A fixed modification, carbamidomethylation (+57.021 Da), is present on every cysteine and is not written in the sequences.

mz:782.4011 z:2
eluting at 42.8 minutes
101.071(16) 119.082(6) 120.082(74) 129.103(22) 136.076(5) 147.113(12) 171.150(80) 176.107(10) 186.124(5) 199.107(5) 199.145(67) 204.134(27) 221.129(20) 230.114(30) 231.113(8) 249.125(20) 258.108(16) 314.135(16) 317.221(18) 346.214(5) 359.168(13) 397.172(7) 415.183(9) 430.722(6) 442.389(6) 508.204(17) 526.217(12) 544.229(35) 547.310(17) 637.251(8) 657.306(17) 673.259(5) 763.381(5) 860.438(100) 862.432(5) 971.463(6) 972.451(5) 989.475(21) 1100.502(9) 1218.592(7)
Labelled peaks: y1 = 147.113 | y2 = 204.134 | y3 = 317.221 | y5 = 547.310 | y7 = 763.381 | y8 = 860.438 | y8++ = 430.722 | y9 = 989.475 | y11 = 1218.592 | b2 = 199.145 | b3 = 346.214 | y1-H2O = 129.103 | y2-H2O = 186.124 | y9-H2O = 971.463 | y9-NH3 = 972.451 | y10-NH3 = 1100.502 | a2 = 171.150 | int PT = 199.107 | int FT-CO = 221.129 | int TQ = 230.114 | int FT-H2O = 231.113 | int FT = 249.125 | int QE = 258.108 | int PTD = 314.135 | int PTDT = 415.183 | int PTDTE = 544.229 | int PTDTEI = 657.306 | Imm-Q = 101.071 | Imm-F = 120.082
Possible peptides:
* VVFTQEPTDTEIGK 99%
Formula: C69H110N16O25 | Calculated mass: 1562.7828 Da | Precursor mass error: +3.1 ppm | Explained intensity: 88% | Bond coverage: 9 of 13 | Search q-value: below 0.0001 | Residues whose order the peaks leave open: T4-Q5, T8-D9, T10-E11

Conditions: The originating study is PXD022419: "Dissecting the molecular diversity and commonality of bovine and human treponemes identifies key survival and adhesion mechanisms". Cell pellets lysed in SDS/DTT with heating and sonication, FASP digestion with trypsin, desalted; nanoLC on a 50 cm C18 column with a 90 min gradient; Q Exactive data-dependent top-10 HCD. Enzyme: trypsin. Instrument used: Q Exactive.